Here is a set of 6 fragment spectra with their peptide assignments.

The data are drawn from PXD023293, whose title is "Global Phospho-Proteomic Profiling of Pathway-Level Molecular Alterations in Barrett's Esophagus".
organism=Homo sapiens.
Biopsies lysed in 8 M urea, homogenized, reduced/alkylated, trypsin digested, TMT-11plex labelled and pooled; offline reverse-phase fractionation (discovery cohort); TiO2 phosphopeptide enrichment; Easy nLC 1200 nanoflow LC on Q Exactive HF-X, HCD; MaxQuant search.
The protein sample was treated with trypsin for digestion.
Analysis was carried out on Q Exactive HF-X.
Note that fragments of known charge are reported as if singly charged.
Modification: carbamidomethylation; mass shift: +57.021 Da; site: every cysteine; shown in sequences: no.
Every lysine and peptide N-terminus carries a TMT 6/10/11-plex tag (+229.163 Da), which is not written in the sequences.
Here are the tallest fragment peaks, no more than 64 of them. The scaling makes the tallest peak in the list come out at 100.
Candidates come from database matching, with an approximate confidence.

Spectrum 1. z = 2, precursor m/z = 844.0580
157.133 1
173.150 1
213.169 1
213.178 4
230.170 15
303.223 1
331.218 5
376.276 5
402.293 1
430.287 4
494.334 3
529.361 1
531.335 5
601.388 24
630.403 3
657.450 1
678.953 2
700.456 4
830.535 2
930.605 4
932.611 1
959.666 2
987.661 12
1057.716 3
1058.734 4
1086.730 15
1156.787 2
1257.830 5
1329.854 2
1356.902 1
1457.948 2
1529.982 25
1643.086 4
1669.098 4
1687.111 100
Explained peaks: cleaved tag = 230.170, a1 = 303.223, b1 = 331.218, y1 = 376.276, a2 = 402.293, b2 = 430.287, b5++ = 494.334, y5++ = 529.361, b3 = 531.335, y3 = 601.388, b4 = 630.403, VTVK internal = 657.450, y8++ = 678.953, y4 = 700.456, a5 = 959.666, b5 = 987.661, y5 = 1057.716, a6 = 1058.734, b6 = 1086.730, y6 = 1156.787, y7 = 1257.830, y8 = 1356.902, parent = 1687.111
Interpretation: TVTVKVPQK
Estimated confidence: near certain, 99%
Modifications: only the fixed ones; Mass error: +0.1 ppm; Bond coverage: 7 of 8

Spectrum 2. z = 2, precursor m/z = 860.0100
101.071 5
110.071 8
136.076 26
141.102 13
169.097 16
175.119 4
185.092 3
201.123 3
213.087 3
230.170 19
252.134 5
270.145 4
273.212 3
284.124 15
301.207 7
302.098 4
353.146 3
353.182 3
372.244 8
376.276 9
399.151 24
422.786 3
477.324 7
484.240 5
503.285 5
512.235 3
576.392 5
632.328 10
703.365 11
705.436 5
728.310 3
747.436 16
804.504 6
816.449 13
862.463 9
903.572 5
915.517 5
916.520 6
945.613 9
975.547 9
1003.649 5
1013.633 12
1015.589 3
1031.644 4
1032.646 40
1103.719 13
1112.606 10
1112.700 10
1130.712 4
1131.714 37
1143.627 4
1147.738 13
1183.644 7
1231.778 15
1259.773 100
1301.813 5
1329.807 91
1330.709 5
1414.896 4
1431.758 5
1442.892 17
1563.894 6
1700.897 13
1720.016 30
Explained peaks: cleaved tag = 230.170, a1 = 273.212, b1 = 301.207, b2 = 372.244, y1 = 376.276, y2 = 477.324, b3 = 503.285, y3 = 576.392, b4 = 632.328, b5 = 703.365, y4 = 705.436, y5 = 804.504, b6 = 816.449, y6 = 903.572, b7 = 915.517, b7 isotope = 916.520, b9 = 1143.627
Interpretation: AAMEALVVEVTK
Estimated confidence: very likely, 90%
Modifications: only the fixed ones; Mass error: +0.0 ppm; Bond coverage: 11 of 11

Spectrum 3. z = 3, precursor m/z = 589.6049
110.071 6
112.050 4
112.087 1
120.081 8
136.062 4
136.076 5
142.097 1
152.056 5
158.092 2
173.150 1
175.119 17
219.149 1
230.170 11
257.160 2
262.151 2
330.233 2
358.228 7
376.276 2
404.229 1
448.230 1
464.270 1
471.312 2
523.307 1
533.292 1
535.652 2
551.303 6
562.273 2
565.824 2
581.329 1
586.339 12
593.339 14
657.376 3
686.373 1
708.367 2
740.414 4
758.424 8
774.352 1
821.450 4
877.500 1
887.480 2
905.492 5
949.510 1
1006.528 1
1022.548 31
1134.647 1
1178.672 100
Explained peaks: imm(R-NH3) = 112.087, imm(F) = 120.081, imm(Y) = 136.076, y1-NH3 = 158.092, y1 = 175.119, cleaved tag = 230.170, y2 = 262.151, y3 = 448.230, b2 = 464.270, a3 = 523.307, b3-H2O = 533.292, b3 = 551.303, y4 = 562.273, y6-CH4SO = 774.352
Interpretation: FSSYSQM[+15.9949]ENWSR
Estimated confidence: near certain, 99%
Modifications: oxidation on M7; Mass error: -0.2 ppm; Bond coverage: 6 of 11

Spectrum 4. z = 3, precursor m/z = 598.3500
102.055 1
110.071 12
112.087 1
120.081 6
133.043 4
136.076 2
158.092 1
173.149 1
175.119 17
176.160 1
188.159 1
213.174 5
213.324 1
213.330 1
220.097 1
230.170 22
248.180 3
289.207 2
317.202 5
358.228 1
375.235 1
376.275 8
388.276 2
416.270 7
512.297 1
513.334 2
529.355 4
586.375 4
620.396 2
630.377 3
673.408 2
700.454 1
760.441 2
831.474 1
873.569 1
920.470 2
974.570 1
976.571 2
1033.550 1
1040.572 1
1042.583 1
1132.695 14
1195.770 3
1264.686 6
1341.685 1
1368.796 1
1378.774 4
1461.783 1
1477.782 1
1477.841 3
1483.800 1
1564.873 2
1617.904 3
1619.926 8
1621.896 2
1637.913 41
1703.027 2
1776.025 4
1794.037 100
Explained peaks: imm(R-NH3) = 112.087, imm(C(cam)) = 133.043, y1-NH3 = 158.092, y1 = 175.119, cleaved tag = 230.170, a1 = 289.207, b1 = 317.202, a2 = 388.276, b2 = 416.270, b3 = 529.355, b4 = 586.375, y3-NH3 = 630.377, b5 = 673.408, b6 = 760.441, y5 = 873.569, b7 = 920.470, b8 = 1033.550, y9 = 1264.686
Interpretation: SVIGSSCLIKDR
Estimated confidence: near certain, 99%
Modifications: only the fixed ones; Mass error: -0.0 ppm; Bond coverage: 9 of 11

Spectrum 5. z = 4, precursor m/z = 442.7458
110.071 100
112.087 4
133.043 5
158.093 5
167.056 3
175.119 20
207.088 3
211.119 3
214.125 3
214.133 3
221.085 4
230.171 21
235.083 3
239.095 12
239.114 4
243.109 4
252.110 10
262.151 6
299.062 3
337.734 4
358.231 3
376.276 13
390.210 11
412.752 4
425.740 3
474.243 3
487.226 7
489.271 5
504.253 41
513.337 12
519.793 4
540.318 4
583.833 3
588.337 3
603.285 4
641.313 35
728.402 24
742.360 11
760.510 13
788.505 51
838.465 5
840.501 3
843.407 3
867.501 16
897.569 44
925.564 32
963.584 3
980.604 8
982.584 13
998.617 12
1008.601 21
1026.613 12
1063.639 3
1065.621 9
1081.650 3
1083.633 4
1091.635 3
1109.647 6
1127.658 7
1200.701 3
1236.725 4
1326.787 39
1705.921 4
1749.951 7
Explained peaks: imm(H) = 110.071, imm(R-NH3) = 112.087, y1-NH3 = 158.093, y1 = 175.119, HT-CO internal = 211.119, cleaved tag = 230.171, HT internal = 239.114, NQ internal = 243.109, NH internal = 252.110, y2 = 262.151, b2++ = 337.734, y3 = 390.210, y4-NH3 = 487.226, y4 = 504.253, y5 = 641.313, y6 = 742.360, a3 = 760.510, b3 = 788.505, y7 = 843.407, a4 = 897.569, b4 = 925.564, a5 = 998.617, b5-H2O = 1008.601, b5 = 1026.613, b6-H2O = 1109.647, b6 = 1127.658
Interpretation: SKNHTTHNQSR
Estimated confidence: near certain, 99%
Modifications: only the fixed ones; Mass error: -0.0 ppm; Bond coverage: 9 of 10

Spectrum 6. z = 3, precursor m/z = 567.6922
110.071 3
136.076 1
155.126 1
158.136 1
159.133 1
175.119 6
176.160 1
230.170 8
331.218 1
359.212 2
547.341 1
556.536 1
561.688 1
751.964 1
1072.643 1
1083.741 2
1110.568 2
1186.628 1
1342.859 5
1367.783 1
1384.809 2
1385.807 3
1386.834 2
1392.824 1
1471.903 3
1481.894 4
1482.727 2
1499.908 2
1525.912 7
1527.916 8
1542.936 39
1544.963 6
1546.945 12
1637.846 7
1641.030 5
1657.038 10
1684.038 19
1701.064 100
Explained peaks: y1 = 175.119, cleaved tag = 230.170, a1 = 331.218, b1 = 359.212, parent-H2O+++ = 561.688, b6 = 1072.643, y5 = 1083.741, y8 = 1342.859, parent = 1701.064
Interpretation: EGTTPKPKR
Estimated confidence: very likely, 90%
Modifications: only the fixed ones; Mass error: -0.3 ppm; Bond coverage: 4 of 8